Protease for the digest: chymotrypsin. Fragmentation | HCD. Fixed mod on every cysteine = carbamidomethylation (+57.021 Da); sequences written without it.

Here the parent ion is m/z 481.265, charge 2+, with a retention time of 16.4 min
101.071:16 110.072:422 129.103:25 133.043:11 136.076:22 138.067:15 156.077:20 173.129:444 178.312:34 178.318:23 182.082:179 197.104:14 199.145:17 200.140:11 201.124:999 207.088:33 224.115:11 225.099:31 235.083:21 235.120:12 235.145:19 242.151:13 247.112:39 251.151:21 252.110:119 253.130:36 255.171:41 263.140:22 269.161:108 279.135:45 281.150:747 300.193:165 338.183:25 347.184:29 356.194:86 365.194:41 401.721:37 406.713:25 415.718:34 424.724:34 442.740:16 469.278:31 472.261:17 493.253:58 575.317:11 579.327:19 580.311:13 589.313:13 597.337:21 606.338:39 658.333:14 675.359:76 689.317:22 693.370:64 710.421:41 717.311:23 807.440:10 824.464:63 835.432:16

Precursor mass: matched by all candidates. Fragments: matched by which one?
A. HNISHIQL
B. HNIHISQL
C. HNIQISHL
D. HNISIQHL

Chosen: C (HNIQISHL). b and y ion matches: 6 for A, 6 for B, 14 for C and 9 for D.

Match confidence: confident
Assignments:
110.07 Imm-H
252.11 b2
269.16 y2
356.19 y3
675.36 b6-H2O
693.37 b6
824.46 y7
493.25 b4
365.19 b3
710.42 y6
606.34 b5
415.72 b7++
469.28 y4
347.18 b6++
406.71 b7-H2O++
338.18 y3-H2O
235.08 b2-NH3
251.15 y2-H2O
597.34 y5
235.15 y4++
579.33 y5-H2O
472.26 prec-H2O++
101.07 Imm-Q
580.31 y5-NH3
589.31 b5-NH3
224.12 a2
807.44 y7-NH3